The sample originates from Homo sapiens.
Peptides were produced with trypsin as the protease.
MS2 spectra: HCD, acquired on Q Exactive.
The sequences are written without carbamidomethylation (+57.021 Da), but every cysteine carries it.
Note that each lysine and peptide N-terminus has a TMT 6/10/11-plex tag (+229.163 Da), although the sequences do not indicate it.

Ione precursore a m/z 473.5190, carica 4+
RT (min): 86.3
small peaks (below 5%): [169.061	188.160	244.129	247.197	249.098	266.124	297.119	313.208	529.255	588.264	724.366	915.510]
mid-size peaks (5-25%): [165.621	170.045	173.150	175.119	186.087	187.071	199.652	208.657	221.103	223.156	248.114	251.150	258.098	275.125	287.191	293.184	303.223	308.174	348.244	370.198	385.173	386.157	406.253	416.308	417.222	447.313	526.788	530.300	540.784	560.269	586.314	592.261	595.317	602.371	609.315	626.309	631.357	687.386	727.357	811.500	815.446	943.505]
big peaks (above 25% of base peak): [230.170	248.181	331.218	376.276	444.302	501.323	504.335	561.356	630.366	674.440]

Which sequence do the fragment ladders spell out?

Precursor record: m/z 473.5190 | charge 4+ | neutral mass 1890.047 Da.

y ions read from the C-terminal end; the starting point is water plus a proton (19.018):
y1 376.276: +357.258 = K(+229.16)
y2 447.313: +71.037 = A
y3 504.335: +57.022 = G
y4 561.356: +57.021 = G
y5 674.440: +113.084 = L/I
y6 811.500: +137.060 = H
Last y ion to whole peptide (MH+): 1079.55 = a gap, left open

b-ion series, N-terminus onward, starting at 1.007 (a proton):
b1 331.218: +330.211 = T with the terminal +229.16
b2 444.302: +113.084 = L/I
b3 501.323: +57.021 = G
b4 630.366: +129.043 = E
b5 687.386: +57.020 = G
b6 815.446: +128.060 = Q
b7 943.505: +128.059 = Q

From b 943.505, y 811.500 and the neutral mass: 137.06 = H

The peptide in the match is TIGEGQQHHLGGAK, at 1890.048 Da by calculation. Caveat: nothing in these steps tells L from I.

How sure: near certain
Assigned peaks:
* 169.06 = int. GE-H2O
* 186.09 = int. GQ
* 187.07 = int. GE
* 223.16 = int. HL-CO
* 230.17 = tag ion
* 251.15 = int. HL
* 266.12 = int. QH
* 275.13 = int. HH
* 303.22 = a1
* 308.17 = int. HLG
* 331.22 = b1
* 376.28 = y1
* 406.25 = y6++
* 416.31 = a2
* 444.30 = b2
* 447.31 = y2
* 501.32 = b3
* 504.34 = y3
* 530.30 = y8-NH3++
* 540.78 = b8++
* 561.36 = y4
* 602.37 = a4
* 609.32 = b9++
* 630.37 = b4
* 631.36 = y10++
* 674.44 = y5
* 687.39 = b5
* 811.50 = y6
* 815.45 = b6
* 915.51 = a7
* 943.51 = b7